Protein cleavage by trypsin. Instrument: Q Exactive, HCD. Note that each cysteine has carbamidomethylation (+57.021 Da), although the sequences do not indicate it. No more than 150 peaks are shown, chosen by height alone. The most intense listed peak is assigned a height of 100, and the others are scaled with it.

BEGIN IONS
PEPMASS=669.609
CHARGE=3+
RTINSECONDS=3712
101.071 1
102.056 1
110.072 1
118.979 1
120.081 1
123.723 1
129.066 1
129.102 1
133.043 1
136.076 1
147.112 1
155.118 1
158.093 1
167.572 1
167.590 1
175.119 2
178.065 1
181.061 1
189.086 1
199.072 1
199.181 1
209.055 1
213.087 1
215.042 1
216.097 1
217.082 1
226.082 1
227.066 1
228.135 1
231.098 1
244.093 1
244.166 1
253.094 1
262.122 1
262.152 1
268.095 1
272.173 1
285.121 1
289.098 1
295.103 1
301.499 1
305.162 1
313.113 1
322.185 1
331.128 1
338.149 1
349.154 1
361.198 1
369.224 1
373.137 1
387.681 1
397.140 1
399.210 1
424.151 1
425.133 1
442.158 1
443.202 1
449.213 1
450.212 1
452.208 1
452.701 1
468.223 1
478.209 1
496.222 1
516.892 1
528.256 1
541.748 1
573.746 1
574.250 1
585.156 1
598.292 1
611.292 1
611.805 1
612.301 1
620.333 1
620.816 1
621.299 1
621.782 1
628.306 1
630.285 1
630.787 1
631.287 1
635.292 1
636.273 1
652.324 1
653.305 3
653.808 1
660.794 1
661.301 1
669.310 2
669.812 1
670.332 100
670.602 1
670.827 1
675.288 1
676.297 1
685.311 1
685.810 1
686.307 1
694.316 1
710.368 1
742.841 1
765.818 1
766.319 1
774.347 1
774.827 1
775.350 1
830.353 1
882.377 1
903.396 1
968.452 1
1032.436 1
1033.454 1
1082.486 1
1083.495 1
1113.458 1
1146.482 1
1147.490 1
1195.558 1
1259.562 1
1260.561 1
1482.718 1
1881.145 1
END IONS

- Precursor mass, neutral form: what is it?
  2005.805 Da = 3 × (m/z − 1.00728).

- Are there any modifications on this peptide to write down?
  Yes. The peptide carries the following: oxidation on M12.

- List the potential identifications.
  * ENSECQLNEEVM[Oxidation]EHSR | 99%

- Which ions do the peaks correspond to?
  101.071 is imm(Q); 102.056 is a1; 110.072 is imm(H); 133.043 is imm(C(cam)); 158.093 is y1-NH3; 175.119 is y1; 189.086 is internal-SE-CO; 199.072 is internal-SE-H2O; 216.097 is a2; 217.082 is internal-SE; 226.082 is b2-H2O; 227.066 is b2-NH3; 228.135 is internal-LN; 244.093 is b2; 262.152 is y2; 289.098 is internal-CQ; 313.113 is b3-H2O; 331.128 is b3; 338.149 is y5 2+; 373.137 is internal-NEE; 387.681 is y6 2+; 399.210 is y3; 442.158 is b4-H2O; 443.202 is y7-H2O 2+; 452.208 is y7 2+; 528.256 is y4; 541.748 is y9-CH4SO 2+; 573.746 is y9 2+; 574.250 is y9 2+ M+1; 598.292 is y10-CH4SO 2+; 611.292 is y5-CH4SO; 612.301 is y5-CH4SO M+1; 621.782 is y10-NH3 2+; 630.285 is y10 2+; 630.787 is y10 2+ M+1; 631.287 is y10 2+ M+2; 675.288 is y5; 676.297 is y5 M+1; 685.311 is y11-H2O 2+; 685.810 is y11-NH3 2+; 686.307 is y11-NH3 2+ M+1; 694.316 is y11 2+; 765.818 is y12-NH3 2+; 766.319 is y12-NH3 2+ M+1; 774.347 is y6; 775.350 is y6 M+1; 830.353 is y13-NH3 2+; 882.377 is y14 2+; 903.396 is y7; 1032.436 is y8; 1082.486 is y9-CH4SO; 1083.495 is y9-CH4SO M+1; 1146.482 is y9; 1147.490 is y9 M+1; 1259.562 is y10; 1260.561 is y10 M+1